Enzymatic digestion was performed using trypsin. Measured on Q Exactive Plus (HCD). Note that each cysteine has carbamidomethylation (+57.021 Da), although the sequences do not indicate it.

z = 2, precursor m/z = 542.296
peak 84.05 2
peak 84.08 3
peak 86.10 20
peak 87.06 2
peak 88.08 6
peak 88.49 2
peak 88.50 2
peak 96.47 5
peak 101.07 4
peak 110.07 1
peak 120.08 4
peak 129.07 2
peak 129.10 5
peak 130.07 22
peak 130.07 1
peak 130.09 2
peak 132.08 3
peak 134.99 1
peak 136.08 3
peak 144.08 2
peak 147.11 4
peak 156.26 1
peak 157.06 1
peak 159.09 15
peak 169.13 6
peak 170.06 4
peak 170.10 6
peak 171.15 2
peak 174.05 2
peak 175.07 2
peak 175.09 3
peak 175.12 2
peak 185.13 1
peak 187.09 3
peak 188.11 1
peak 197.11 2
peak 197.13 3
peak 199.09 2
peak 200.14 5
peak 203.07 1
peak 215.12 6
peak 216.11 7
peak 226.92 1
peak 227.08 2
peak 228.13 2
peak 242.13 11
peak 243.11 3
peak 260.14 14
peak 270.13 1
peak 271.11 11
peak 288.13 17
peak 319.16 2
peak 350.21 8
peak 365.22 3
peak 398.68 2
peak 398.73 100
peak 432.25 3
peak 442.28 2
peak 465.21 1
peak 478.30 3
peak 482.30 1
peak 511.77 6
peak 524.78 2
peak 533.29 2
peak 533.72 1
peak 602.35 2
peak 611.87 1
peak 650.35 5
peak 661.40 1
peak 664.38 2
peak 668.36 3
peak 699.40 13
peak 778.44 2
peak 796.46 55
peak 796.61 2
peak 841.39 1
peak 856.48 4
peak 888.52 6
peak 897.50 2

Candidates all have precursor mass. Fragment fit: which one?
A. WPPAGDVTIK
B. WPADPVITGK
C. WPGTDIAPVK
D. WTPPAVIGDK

D, i.e. WTPPAVIGDK. How many b and y ions does each candidate match? 2 for A, 2 for B, 2 for C and 10 for D.

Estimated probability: 99%
Annotation: 84.08 [K-NH3 immonium]; 86.10 [L/I immonium]; 129.10 [y1-H2O]; 130.09 [y1-NH3]; 147.11 [y1]; 159.09 [W immonium]; 260.14 [a2]; 270.13 [b2-H2O]; 288.13 [b2]; 319.16 [y3]; 350.21 [y7++]; 365.22 [internal PPAV]; 398.73 [y8++]; 432.25 [y4]; 478.30 [internal PPAVI]; 533.29 [prec-H2O++]; 602.35 [y6]; 699.40 [y7]; 778.44 [y8-H2O]; 796.46 [y8]; 897.50 [y9]